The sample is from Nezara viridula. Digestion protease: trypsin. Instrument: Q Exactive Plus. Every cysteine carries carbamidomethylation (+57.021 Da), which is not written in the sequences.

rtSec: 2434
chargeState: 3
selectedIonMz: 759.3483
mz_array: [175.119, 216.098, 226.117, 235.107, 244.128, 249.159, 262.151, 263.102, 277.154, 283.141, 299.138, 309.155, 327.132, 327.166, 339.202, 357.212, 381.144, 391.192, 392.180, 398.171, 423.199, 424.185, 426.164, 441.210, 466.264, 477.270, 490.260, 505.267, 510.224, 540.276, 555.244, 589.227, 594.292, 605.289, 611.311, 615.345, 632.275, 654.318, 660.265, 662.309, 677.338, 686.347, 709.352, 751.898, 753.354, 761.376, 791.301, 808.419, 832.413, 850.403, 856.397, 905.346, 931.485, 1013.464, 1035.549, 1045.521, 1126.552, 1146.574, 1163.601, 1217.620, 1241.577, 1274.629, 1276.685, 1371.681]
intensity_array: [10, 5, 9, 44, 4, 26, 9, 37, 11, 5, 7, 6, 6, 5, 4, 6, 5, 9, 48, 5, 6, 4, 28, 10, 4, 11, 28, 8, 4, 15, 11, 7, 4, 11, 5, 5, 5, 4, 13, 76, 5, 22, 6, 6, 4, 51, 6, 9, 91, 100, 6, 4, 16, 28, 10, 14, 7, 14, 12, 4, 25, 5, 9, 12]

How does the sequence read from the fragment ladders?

The precursor at m/z 759.3483 with charge 3+ has a neutral mass of 2275.023 Da.

y-ion series, C-terminus onward, starting at 19.018 (water plus a proton):
y1 175.119: +156.101 = R
y3 391.192: +216.073 = maybe D + T, or E + S; order not shown
y4 490.260: +99.068 = V
y5 605.289: +115.029 = D
y6 662.309: +57.020 = G
y7 761.376: +99.067 = V
y8 832.413: +71.037 = A
y9 931.485: +99.072 = V
y10 1045.521: +114.036 = N
y11 1146.574: +101.053 = T
y? 1274.629: +128.055 = maybe Q, or A + G; order not shown
y? 1371.681: +97.052 = P
Between the last y ion and the whole peptide (MH+): 904.35 = a gap (residues unknown)

b series | from N-terminus | start H+ (1.007):
b2 263.102: +262.095 = maybe D + F, or M + M; order not shown
b3 426.164: +163.062 = Y
b4 589.227: +163.063 = Y
b5 660.265: +71.038 = A
b6 791.301: +131.036 = M
b7 905.346: +114.045 = N

Putting the steps together: {262.095}YYAMNP{128.055}TNVAVGDV{216.073}R. This is not a full sequence.

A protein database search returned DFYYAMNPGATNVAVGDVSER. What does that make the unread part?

Gap 262.095 -> DF (262.095)
Gap 128.055 -> GA (128.059)
Gap 216.073 -> SE (216.075)
Its calculated mass is 2275.022 Da, and the precursor gives 2275.023.

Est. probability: 0.99
Peaks accounted for: 175.119 = y1, 216.098 = internal TN, 226.117 = internal PGA, 235.107 = a2, 263.102 = b2, 299.138 = internal YY-CO, 327.132 = internal YY, 327.166 = internal PGAT, 391.192 = y3, 398.171 = a3, 426.164 = b3, 441.210 = internal PGATN, 490.260 = y4, 540.276 = internal PGATNV, 589.227 = b4, 605.289 = y5, 660.265 = b5, 662.309 = y6, 677.338 = y14-H2O++, 686.347 = y14++, 761.376 = y7, 791.301 = b6, 832.413 = y8, 905.346 = b7, 931.485 = y9, 1045.521 = y10, 1146.574 = y11, 1274.629 = y13, 1371.681 = y14